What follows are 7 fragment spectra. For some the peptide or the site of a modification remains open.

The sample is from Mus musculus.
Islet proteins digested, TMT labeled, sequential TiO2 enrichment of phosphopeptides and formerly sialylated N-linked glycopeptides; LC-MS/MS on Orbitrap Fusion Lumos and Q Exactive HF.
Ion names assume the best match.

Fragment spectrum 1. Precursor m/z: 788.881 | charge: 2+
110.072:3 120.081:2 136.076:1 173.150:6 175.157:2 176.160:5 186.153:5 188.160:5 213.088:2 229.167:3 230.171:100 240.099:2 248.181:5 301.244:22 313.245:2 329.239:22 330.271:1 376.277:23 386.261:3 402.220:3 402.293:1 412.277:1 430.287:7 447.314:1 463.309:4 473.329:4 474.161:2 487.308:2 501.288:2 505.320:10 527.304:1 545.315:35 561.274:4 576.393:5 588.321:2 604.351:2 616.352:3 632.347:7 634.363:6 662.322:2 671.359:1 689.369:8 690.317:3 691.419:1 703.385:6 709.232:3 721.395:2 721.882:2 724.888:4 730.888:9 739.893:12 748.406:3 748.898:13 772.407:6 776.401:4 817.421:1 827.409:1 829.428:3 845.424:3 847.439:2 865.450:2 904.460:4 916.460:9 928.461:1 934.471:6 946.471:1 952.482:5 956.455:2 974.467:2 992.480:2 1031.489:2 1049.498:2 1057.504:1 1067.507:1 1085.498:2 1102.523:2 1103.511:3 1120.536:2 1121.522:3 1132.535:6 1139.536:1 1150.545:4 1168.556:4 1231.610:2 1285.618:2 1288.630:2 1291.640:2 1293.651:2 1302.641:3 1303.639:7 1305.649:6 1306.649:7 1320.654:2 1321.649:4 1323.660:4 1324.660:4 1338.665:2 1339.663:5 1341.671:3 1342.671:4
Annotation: y1 +K[TMT6plex] 376.277; y2 +E 505.320; y3 +E 634.363; b1 +[TMT6plex]-V 329.239; b2 +T 430.287; b3 +D 545.315; b4 +S 632.347; b5 +G 689.369; b6 +S 776.401; y2-H2O 487.308; y3-H2O 616.352; y4-H3PO4 703.385; y6-H3PO4 847.439; y7-H3PO4 934.471; y8-H3PO4 1049.498; y9-H3PO4 1150.545; b2-H2O 412.277; b3-H2O 527.304; b5-H2O 671.359; b7-H3PO4 845.424; b8-H3PO4 974.467; b9-H3PO4 1103.511; a1 301.244; a2 402.293; a4 604.351; a6 748.406; prec-H3PO4 2+ 739.893; cleaved tag 230.171
Top hit: [TMT6plex]-VTDSGSS[Phospho]EEK[TMT6plex] (probable); [TMT6plex]-VTDSGS[Phospho]SEEK[TMT6plex] (unlikely)
Precursor neutral mass: 1575.747 Da
Residues the ladder does not order: none

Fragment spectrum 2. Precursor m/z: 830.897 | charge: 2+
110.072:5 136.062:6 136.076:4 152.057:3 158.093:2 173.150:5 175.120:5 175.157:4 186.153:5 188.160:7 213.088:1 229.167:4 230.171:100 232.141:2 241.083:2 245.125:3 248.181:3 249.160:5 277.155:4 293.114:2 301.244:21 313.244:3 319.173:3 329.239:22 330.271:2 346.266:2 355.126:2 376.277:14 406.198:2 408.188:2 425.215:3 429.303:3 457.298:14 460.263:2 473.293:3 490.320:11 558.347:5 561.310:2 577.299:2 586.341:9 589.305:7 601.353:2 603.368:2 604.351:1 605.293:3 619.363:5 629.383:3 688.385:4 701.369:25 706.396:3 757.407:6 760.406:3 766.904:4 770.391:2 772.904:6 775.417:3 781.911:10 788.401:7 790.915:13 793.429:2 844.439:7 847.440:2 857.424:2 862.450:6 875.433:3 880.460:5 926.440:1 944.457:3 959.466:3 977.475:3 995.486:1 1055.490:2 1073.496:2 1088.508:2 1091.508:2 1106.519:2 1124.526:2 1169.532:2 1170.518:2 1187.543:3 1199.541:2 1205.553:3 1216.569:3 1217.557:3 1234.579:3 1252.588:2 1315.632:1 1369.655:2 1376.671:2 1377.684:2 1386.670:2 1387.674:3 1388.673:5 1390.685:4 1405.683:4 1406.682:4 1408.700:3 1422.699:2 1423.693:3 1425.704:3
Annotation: y1 +K[TMT6plex] 376.277; y2 +N 490.320; y3 +E 619.363; b1 +[TMT6plex]-V 329.239; b2 +Q 457.298; b3 +E 586.341; b4 +D 701.369; b5 +S 788.401; b6 +S 875.433; y2-NH3 473.293; y3-H2O 601.353; y4-H3PO4 688.385; y5-H3PO4 775.417; y6-H3PO4 862.450; y7-H3PO4 977.475; y8-H3PO4 1106.519; y9-H3PO4 1234.579; b5-H2O 770.391; b6-H2O 857.424; b7-H3PO4 944.457; b8-H3PO4 1073.496; b9-H3PO4 1187.543; a1 301.244; a2 429.303; a3 558.347; a5 760.406; a6 847.440; prec-H3PO4 2+ 781.911; cleaved tag 230.171
Top hit: [TMT6plex]-VQEDSSS[Phospho]ENK[TMT6plex] (likely); [TMT6plex]-VQEDSS[Phospho]SENK[TMT6plex] (unlikely); [TMT6plex]-VQEDS[Phospho]SSENK[TMT6plex] (unlikely)
Precursor neutral mass: 1659.779 Da

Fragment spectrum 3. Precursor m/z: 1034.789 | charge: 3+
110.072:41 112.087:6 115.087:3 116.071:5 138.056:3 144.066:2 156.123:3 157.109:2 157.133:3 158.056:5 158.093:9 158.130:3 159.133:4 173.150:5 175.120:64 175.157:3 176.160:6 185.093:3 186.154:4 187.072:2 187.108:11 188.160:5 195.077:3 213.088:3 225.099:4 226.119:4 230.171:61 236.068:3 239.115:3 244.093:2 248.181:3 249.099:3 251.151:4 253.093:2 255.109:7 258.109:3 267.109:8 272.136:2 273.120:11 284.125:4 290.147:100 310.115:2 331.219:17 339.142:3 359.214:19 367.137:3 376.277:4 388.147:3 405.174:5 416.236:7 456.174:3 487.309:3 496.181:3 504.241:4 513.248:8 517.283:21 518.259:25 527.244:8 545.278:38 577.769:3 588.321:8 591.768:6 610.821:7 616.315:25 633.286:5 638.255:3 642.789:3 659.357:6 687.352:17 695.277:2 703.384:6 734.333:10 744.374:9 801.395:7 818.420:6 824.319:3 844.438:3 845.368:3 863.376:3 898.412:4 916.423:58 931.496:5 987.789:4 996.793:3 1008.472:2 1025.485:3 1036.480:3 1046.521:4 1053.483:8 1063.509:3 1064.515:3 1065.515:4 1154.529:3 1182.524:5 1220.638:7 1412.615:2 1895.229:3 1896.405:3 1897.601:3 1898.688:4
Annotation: y1 +R 175.120; y2 +D 290.147; y3 +D 405.174; y4 +I 518.259; y5 +D 633.286; y6 +T 734.333; y7 +E 863.376; y8 +K[TMT6plex] 1220.638; y8 2+ 610.821; b1 +[TMT6plex]-E 359.214; b2 +G 416.236; b3 +E 545.278; b4 +A 616.315; b5 +A 687.352; b6 +G 744.374; b7 +G 801.395; b8 +D 916.423; b9 +H 1053.483; b9 2+ 527.244; b10 +E 1182.524; b10 2+ 591.768; b12 +TE 1412.615; y1-H2O 157.109; y1-NH3 158.093; y2-H2O 272.136; y2-NH3 273.120; y3-NH3 388.147; y7-H2O 845.368; b8-H2O 898.412; a1 331.219; a3 517.283; a4 588.321; a5 659.357; a9 1025.485; a10 1154.529; GE internal 187.072; DH-CO internal 225.099; HE-CO internal 239.115; HE-H2O internal 249.099; DH internal 253.093; GEA internal 258.109; HE internal 267.109; GDH internal 310.115; GGDH internal 367.137; K[TMT6plex]E internal 487.309; DK[TMT6plex]ET internal 703.384; Imm-H 110.072; Imm-R-NH3 112.087; cleaved tag 230.171
Top hit: [TMT6plex]-EGEAAGGDHETES[Phospho]TSDK[TMT6plex]ETDIDDR (possible); [TMT6plex]-EGEAAGGDHETESTS[Phospho]DK[TMT6plex]ETDIDDR (unlikely); [TMT6plex]-EGEAAGGDHETEST[Phospho]SDK[TMT6plex]ETDIDDR (unlikely)
Precursor neutral mass: 3101.345 Da

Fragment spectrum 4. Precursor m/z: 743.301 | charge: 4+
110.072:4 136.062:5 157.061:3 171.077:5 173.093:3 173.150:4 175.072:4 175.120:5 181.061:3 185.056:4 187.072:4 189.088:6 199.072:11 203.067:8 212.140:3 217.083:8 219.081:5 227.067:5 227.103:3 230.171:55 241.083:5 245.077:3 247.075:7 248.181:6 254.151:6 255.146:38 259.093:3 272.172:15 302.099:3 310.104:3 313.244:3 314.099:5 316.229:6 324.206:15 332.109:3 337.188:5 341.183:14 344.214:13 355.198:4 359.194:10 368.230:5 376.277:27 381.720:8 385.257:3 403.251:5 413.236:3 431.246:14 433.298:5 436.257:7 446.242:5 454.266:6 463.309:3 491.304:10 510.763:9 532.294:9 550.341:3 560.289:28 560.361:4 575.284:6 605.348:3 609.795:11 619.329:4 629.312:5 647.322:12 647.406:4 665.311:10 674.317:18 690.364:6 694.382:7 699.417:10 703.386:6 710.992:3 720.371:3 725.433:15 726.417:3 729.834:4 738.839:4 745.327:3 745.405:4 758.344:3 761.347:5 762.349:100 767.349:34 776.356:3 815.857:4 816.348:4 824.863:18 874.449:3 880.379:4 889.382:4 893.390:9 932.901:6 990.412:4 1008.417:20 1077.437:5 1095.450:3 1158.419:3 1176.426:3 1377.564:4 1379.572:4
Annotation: y1 +K[TMT6plex] 376.277; y2 +D 491.304; y3 +R 647.406; y3 2+ 324.206; y4 2+ +D 381.720; y5 2+ +E 446.242; y6 2+ +E 510.763; y7 2+ +E 575.284; b1 +[TMT6plex]-N 344.214; b2 +S 431.246; b3 +E 560.289; b4 +S 647.322; b5 +D 762.349; b6 +M 893.390; b7 +D 1008.417; b8 +S 1095.450; y4-NH3 745.405; y5-NH3 874.449; y8-H3PO4 2+ 609.795; y9-H3PO4 2+ 674.317; y10-H3PO4 2+ 738.839; y11-H3PO4 2+ 767.349; y12-H3PO4 2+ 824.863; y13-H3PO4 2+ 889.382; y14-H3PO4 2+ 932.901; b2-H2O 413.236; b4-H2O 629.312; b5-NH3 745.327; b7-H2O 990.412; b8-H2O 1077.437; a2 403.251; a3 532.294; a4 619.329; SD-CO internal 175.072; SD-H2O internal 185.056; GE internal 187.072; SE-CO internal 189.088; SE-H2O internal 199.072; SD internal 203.067; SE internal 217.083; DM-CO internal 219.081; ED-H2O internal 227.067; EE-H2O internal 241.083; ED internal 245.077; DM internal 247.075; EE internal 259.093; EDG internal 302.099; ESD-H2O internal 314.099; ESD internal 332.109; cleaved tag 230.171
Top hit: [TMT6plex]-NSESDMDSEDGEES[Phospho]EEEDRDK[TMT6plex] (confident)
Precursor neutral mass: 2969.175 Da
Residues the ladder does not order: E9-S14

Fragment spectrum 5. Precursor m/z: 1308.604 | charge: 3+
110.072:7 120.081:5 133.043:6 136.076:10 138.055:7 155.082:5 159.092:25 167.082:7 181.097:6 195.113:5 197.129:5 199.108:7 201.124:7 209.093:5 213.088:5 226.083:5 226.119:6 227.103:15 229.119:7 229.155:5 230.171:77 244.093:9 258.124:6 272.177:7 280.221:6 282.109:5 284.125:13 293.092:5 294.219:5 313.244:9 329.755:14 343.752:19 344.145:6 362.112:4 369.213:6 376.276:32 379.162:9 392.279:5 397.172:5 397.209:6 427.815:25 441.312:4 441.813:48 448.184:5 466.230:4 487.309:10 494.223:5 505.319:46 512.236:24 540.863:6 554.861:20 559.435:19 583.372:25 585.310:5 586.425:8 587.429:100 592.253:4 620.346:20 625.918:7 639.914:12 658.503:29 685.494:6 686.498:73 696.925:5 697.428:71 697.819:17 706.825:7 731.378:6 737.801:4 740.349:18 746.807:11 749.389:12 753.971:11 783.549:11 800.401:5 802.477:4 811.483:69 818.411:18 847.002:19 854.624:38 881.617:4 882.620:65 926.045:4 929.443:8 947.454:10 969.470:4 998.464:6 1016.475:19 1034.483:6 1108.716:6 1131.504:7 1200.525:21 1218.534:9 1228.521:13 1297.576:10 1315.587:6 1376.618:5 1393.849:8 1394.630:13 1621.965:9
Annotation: y1 +K[TMT6plex] 376.276; y2 +E 505.319; y3 +D 620.346; y4 +E 749.389; b1 +[TMT6plex]-K[TMT6plex] 587.429; b1 2+ 294.219; b2 +V 686.498; b2 2+ 343.752; b3 +P 783.549; b3 2+ 392.279; b4 +V 882.620; b4 2+ 441.813; b6 +PE 1108.716; b6 2+ 554.861; b7 2+ +G 583.372; b8 2+ +L 639.914; b9 +D 1393.849; b9 2+ 697.428; b10 2+ +L 753.971; b11 +D 1621.965; b11 2+ 811.483; b12 2+ +A 847.002; y2-H2O 487.309; y4-H2O 731.378; y5-H3PO4 818.411; y6-H3PO4 947.454; b11-H2O 2+ 802.477; a1 559.435; a2 658.503; a4 854.624; PP internal 195.113; VP internal 197.129; PE-CO internal 199.108; LD-CO internal 201.124; PE-H2O internal 209.093; NE-H2O internal 226.083; PE internal 227.103; LD internal 229.119; NE internal 244.093; AW internal 258.124; PEG internal 284.125; DLD internal 344.145; PPS[Phospho] internal 362.112; PEGL internal 397.209; PEGLD internal 512.236; Imm-W 159.092; cleaved tag 230.171
Top hit: [TMT6plex]-K[TMT6plex]VPVPEGLDLDAWINEPPS[Phospho]DS[Phospho]ES[Phospho]EDEK[TMT6plex] isolated at M+1 (probable); [TMT6plex]-K[TMT6plex]VPVPEGLDLDAWIN[Deamidated]EPPS[Phospho]DS[Phospho]ES[Phospho]EDEK[TMT6plex] (unlikely)
Precursor neutral mass: 3922.790 Da (M+1 peak)
Residues the ladder does not order: P5-E6, W13-S23

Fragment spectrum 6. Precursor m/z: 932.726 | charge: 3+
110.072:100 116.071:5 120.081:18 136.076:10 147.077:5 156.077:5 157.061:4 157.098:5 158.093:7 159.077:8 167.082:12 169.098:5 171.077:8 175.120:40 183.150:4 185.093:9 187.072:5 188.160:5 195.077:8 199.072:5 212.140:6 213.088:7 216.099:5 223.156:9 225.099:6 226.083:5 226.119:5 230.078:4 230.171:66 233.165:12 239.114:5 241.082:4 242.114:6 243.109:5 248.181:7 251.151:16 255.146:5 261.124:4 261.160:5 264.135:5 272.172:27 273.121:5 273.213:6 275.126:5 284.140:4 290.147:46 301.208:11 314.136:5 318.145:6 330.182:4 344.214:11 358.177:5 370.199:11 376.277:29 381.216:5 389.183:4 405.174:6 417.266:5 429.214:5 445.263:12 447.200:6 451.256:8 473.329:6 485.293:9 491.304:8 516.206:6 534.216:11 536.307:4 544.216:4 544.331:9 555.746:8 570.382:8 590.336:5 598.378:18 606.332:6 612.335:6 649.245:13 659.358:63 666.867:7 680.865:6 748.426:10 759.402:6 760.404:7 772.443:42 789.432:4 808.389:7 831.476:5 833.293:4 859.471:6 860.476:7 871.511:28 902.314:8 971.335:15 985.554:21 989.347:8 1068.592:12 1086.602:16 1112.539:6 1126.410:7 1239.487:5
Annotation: no ion series assigned
Top hit: none found
Precursor neutral mass: 2795.156 Da

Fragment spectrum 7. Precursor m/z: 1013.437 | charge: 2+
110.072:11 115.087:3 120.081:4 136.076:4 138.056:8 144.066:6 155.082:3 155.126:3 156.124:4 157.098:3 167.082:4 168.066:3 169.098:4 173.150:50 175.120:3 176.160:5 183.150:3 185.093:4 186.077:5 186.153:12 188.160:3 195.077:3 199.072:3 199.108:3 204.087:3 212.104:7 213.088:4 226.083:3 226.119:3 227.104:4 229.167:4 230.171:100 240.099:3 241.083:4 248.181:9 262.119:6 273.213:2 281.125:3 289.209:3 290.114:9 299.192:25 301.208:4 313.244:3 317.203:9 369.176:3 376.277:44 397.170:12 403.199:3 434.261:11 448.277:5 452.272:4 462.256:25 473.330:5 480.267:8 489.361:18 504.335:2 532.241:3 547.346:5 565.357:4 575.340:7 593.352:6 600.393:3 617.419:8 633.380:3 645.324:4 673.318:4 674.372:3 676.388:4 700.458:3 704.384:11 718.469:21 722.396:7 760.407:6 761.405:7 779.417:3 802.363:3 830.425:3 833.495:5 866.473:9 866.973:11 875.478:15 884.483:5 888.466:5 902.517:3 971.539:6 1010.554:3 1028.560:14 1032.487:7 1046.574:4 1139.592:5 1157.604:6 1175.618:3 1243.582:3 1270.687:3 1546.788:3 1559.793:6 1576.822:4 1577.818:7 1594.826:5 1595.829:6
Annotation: y1 +K[TMT6plex] 376.277; y2 +L 489.361; y3 +Q 617.419; y4 +T 718.469; y5 +D 833.495; b1 +[TMT6plex]-S[Phospho] 397.170; b3 +YL 673.318; b4 +E 802.363; y3-NH3 600.393; y4-H2O 700.458; y6-H3PO4 902.517; b2-H3PO4 462.256; b3-H3PO4 575.340; b4-H3PO4 704.384; b5-H3PO4 761.405; a1 369.176; a2 532.241; a3 645.324; Imm-Y 136.076; cleaved tag 230.171
Top hit: [TMT6plex]-S[Phospho]YLEGS[Phospho]S[Phospho]DTQLK[TMT6plex] (confident)
Precursor neutral mass: 2024.859 Da
Residues the ladder does not order: Y2-L3, G5-S7